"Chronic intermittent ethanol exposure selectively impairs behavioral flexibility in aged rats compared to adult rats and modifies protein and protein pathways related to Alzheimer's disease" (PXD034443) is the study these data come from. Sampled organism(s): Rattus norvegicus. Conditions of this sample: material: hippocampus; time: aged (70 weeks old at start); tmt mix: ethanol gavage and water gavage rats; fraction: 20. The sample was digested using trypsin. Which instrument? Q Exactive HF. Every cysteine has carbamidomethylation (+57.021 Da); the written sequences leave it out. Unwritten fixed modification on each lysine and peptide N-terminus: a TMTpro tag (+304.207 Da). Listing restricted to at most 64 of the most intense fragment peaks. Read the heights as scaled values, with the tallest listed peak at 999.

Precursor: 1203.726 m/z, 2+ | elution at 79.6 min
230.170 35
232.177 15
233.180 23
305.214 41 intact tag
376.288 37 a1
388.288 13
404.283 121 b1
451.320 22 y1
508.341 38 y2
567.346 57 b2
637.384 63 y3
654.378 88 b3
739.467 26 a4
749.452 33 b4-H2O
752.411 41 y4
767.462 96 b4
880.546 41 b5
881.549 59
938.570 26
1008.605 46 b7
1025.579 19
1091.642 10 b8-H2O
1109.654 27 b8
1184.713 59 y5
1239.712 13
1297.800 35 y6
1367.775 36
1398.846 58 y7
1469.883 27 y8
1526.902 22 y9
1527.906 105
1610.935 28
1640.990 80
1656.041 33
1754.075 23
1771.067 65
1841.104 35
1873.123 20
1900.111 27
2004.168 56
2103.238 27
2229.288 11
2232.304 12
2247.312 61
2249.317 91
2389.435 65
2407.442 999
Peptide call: VYSILGATLKDEGK
How sure: 99%
Could also be: -
Elemental formula: C91[13C]21H187N19[15N]6O31
Calculated monoisotopic mass: 2405.4351 Da
Bonds covered: 13 of 13
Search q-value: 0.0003
Order not fixed by the main ion series: none